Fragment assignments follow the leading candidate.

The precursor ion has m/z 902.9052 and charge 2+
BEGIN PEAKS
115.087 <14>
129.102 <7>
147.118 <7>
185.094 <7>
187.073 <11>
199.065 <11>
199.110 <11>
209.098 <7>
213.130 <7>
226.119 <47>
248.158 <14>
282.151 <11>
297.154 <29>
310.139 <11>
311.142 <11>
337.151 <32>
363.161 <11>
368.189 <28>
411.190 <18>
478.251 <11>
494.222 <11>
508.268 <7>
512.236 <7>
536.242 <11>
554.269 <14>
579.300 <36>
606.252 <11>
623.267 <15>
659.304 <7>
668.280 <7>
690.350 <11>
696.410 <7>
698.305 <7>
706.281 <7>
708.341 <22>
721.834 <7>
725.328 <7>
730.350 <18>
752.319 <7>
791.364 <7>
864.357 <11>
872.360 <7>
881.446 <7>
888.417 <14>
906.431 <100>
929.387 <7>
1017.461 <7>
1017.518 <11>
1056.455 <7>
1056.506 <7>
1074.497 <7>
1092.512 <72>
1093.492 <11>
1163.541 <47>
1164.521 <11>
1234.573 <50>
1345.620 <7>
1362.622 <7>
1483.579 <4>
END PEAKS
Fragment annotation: 248.158 -> y2 +TK, 478.251 -> y4 +TE, 579.300 -> y5 +T, 708.341 -> y6 +E, 906.431 -> y8 +PT, 1092.512 -> y10 +GE, 1163.541 -> y11 +A, 1234.573 -> y12 +A, 1362.622 -> y13 +Q, 730.350 -> y14++ +P, 129.102 -> y1-H2O, 791.364 -> y7-H2O, 888.417 -> y8-H2O, 1017.461 -> y9-H2O, 1074.497 -> y10-H2O, 1345.620 -> y13-NH3, 721.834 -> y14-NH3++, 752.319 -> b8-H2O, 187.073 -> int. GE, 226.119 -> int. PQ, 297.154 -> int. PQA
Call: ESEPQAAGEPTETTETK
Reliability: almost certain
Modified residues: none; Residues whose order the peaks leave open: E1-E3, G8-E9, P10-T11, T14-E15, T16-K17

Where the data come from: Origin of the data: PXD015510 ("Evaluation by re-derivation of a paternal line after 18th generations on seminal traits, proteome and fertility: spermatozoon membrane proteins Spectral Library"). Material from Oryctolagus cuniculus cuniculus was analysed. Sample details: strain: paternal line R; material: spermatozoa. Cleavage enzyme: trypsin. Measured on TripleTOF 5600.